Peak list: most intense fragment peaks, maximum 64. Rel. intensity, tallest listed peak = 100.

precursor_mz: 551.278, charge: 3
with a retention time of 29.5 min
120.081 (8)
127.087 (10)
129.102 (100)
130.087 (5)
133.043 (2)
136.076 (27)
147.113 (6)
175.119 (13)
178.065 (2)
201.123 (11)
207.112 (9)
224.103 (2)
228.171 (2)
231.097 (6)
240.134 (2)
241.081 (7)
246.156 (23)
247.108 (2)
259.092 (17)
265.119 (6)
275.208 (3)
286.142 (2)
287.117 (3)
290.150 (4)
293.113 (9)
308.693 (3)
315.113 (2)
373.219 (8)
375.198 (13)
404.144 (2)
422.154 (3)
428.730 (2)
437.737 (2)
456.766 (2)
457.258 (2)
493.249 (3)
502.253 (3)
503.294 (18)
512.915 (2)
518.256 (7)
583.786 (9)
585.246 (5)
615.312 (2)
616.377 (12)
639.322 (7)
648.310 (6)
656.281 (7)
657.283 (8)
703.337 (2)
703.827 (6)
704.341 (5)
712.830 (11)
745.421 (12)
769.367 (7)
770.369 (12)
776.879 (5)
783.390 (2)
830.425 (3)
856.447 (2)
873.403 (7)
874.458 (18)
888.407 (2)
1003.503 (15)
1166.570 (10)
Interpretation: VKEEYEEELKEAR
Match probability: 99%
Mods: none
Matched intensity: 51%
Backbone bonds with an ion: 12 of 12
From protein: IF rod domain-containing protein (DPMN_148572, A0A9D4FB47)
Location: 127-139
Taxon: Dreissena polymorpha
Order not fixed by the main ion series: none
Annotated peaks:
120.081 (8) unassigned
127.087 (10) unassigned
129.102 (100) unassigned
130.087 (5) unassigned
133.043 (2) unassigned
136.076 (27) imm(Y)
147.113 (6) unassigned
175.119 (13) y_1
178.065 (2) unassigned
201.123 (11) unassigned
207.112 (9) unassigned
224.103 (2) unassigned
228.171 (2) b_2
231.097 (6) internal EE-CO
240.134 (2) unassigned
241.081 (7) internal EE-H2O
246.156 (23) y_2
247.108 (2) unassigned
259.092 (17) internal EE
265.119 (6) internal EY-CO
275.208 (3) unassigned
286.142 (2) unassigned
287.117 (3) unassigned
290.150 (4) unassigned
293.113 (9) internal EY
308.693 (3) y_5²⁺
315.113 (2) unassigned
373.219 (8) unassigned
375.198 (13) y_3
404.144 (2) internal EEY-H2O
422.154 (3) internal EEY
428.730 (2) y_7-H2O²⁺
437.737 (2) y_7²⁺
456.766 (2) unassigned
457.258 (2) unassigned
493.249 (3) y_8-H2O²⁺
502.253 (3) y_8²⁺
503.294 (18) y_4
512.915 (2) unassigned
518.256 (7) y_12³⁺
583.786 (9) y_9²⁺
585.246 (5) unassigned
615.312 (2) unassigned
616.377 (12) y_5
639.322 (7) b_10²⁺
648.310 (6) y_10²⁺
656.281 (7) unassigned
657.283 (8) unassigned
703.337 (2) unassigned
703.827 (6) unassigned
704.341 (5) unassigned
712.830 (11) y_11²⁺
745.421 (12) y_6
769.367 (7) unassigned
770.369 (12) unassigned
776.879 (5) y_12²⁺
783.390 (2) unassigned
830.425 (3) unassigned
856.447 (2) y_7-H2O
873.403 (7) unassigned
874.458 (18) y_7
888.407 (2) unassigned
1003.503 (15) y_8
1166.570 (10) y_9

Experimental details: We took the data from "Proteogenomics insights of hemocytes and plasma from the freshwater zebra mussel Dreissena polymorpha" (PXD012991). Sample species: Dreissena polymorpha. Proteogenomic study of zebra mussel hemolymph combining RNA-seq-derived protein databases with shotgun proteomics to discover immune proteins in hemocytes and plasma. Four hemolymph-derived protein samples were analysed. Peptides were produced with trypsin as the protease. The peptides were measured on Q Exactive.